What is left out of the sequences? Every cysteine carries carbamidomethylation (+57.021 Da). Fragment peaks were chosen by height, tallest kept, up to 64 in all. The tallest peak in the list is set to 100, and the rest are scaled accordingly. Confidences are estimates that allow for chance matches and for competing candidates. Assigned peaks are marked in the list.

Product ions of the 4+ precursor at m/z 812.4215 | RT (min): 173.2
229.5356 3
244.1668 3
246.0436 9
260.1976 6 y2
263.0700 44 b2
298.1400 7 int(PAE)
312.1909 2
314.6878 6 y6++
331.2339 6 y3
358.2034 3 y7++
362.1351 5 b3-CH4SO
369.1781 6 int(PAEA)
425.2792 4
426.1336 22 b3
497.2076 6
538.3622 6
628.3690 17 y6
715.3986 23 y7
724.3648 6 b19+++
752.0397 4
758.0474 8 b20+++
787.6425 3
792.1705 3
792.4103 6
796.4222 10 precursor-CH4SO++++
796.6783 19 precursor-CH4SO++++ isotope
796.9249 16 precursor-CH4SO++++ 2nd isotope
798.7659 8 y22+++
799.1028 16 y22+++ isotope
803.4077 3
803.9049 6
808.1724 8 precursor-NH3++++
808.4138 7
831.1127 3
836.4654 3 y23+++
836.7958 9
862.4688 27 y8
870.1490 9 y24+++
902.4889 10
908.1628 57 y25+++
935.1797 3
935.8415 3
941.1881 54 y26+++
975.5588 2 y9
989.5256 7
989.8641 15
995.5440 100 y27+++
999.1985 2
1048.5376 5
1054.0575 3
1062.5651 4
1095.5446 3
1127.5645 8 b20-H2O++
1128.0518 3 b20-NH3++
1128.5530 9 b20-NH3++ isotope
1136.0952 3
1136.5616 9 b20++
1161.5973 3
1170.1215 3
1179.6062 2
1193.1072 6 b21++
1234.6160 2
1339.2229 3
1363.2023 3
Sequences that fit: {"DM[+15.9949]YVNTIGHREAERALQLGTLFSPAEALK": "highly likely"}
Calculated monoisotopic mass: 3245.6503 Da | Mass error: +2.0 ppm | Observed mass: 3245.657 Da

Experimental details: The sample is from Mus musculus. The sample: material: primary hepatocytes; genotype: liver-specific Cluh knockout. Peptides were produced with trypsin as the protease. The instrument was Q Exactive, and the fragmentation method was HCD.